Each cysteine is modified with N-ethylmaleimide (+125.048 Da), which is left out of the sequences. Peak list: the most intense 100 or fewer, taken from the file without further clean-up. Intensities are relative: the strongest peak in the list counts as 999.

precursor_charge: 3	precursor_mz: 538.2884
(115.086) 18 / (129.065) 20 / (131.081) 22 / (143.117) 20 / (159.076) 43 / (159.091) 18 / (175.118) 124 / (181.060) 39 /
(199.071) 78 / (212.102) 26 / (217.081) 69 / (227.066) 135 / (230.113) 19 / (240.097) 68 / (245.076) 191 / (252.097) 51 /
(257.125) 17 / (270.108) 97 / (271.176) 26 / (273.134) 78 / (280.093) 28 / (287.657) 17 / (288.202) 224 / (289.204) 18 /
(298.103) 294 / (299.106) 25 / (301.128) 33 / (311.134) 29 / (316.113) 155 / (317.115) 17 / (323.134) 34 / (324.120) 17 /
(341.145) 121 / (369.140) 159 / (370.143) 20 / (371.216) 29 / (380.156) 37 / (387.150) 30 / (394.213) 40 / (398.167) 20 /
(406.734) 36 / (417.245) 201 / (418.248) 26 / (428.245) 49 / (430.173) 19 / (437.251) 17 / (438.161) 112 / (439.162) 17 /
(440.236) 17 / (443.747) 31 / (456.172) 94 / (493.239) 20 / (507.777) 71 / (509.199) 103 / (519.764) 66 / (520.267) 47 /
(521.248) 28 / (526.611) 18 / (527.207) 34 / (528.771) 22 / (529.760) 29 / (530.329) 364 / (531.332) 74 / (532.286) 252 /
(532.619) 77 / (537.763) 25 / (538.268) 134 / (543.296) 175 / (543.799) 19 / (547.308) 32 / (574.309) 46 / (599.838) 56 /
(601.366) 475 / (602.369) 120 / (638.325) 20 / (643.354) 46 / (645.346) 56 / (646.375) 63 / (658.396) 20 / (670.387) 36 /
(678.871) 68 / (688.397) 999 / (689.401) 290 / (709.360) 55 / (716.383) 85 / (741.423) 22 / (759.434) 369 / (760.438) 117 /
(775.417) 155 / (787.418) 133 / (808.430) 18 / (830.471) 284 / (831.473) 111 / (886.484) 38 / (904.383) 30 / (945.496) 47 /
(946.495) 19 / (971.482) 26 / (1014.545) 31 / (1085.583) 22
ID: QQASIAGAVAAAHYVR
Confidence: secure
Elemental formula: C70H113N23O21
Precursor mass error: -3.0 ppm
Share of listed intensity explained: 19%
Cleavages seen: 12 of 15
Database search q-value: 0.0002
Peak labels: 175.118 -> y1, 240.097 -> b2-NH3, 257.125 -> b2, 287.657 -> y4²⁺, 311.134 -> b3-NH3, 394.213 -> y7²⁺, 398.167 -> b4-NH3, 437.251 -> y3, 443.747 -> y8²⁺, 507.777 -> y10²⁺, 532.286 -> precursor-H2O³⁺, 532.619 -> precursor-H2O³⁺ M+1, 543.296 -> y11²⁺, 543.799 -> y11²⁺ M+1, 574.309 -> y4, 599.838 -> y12²⁺, 638.325 -> b7-H2O, 643.354 -> y13²⁺, 645.346 -> y5, 678.871 -> y14²⁺, 709.360 -> b8-H2O, 716.383 -> y6, 787.418 -> y7, 808.430 -> b9-H2O, 886.484 -> y8, 1014.545 -> y10, 1085.583 -> y11

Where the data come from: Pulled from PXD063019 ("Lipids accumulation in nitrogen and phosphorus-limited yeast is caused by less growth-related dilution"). The study's record names Yarrowia lipolytica and Rhodotorula toruloides. Digestion was done with trypsin. Acquired with HCD fragmentation.